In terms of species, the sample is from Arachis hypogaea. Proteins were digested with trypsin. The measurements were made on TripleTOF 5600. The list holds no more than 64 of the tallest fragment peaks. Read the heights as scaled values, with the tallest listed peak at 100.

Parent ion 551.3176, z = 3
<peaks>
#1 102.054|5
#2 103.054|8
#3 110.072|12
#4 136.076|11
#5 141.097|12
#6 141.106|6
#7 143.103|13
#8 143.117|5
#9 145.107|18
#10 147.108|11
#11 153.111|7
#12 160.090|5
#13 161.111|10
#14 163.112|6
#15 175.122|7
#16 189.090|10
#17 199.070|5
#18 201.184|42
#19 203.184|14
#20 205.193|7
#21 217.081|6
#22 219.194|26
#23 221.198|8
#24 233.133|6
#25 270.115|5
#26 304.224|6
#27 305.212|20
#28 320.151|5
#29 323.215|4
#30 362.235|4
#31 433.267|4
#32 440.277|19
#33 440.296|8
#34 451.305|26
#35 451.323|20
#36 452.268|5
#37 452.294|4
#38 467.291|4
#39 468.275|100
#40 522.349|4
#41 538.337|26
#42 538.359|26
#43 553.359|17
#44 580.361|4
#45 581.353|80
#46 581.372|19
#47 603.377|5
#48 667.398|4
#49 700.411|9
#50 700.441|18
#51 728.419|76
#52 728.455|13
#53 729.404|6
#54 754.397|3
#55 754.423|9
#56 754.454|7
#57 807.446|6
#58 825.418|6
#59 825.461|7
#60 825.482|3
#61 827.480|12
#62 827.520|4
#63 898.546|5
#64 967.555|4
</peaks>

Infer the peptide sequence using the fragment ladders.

Charge 3+ and m/z 551.3176 put the neutral mass of the precursor at 1650.931 Da.

Starting from water plus a proton (19.018), the y series reads from the C-terminus:
y1 451.323: +432.305 = K(+304.21)
y2 538.359: +87.036 = S
y3 667.398: +129.039 = E
y4 754.423: +87.025 = S
y5 825.461: +71.038 = A
From the final y ion to the whole peptide (MH+): 826.48 = a gap, left open

b series, read from the N-terminus, beginning at a proton (1.007):
b1 468.275: +467.268 = Y with the terminal +304.21
b2 581.353: +113.078 = L/I
b3 728.419: +147.066 = F

Joining the ladders at b 728.419 and y 825.461: 99.07 = V

The peptide comes out as (+304.21)-YLFVASESK(+304.21), calculated mass 1650.944 Da. Telling L from I takes more than these masses.

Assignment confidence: 99%
Fragment ions: y1 451.323 | y2 538.359 | y3 667.398 | y4 754.423 | y5 825.461 | b1 468.275 | b2 581.353 | b3 728.419 | b5 898.546 | y5-H2O 807.446 | b6-H2O 967.555 | a1 440.277 | a2 553.359 | a3 700.441 | int(SE-H2O) 199.070 | int(SE) 217.081 | immonium E 102.054 | immonium Y 136.076 | intact tag 305.212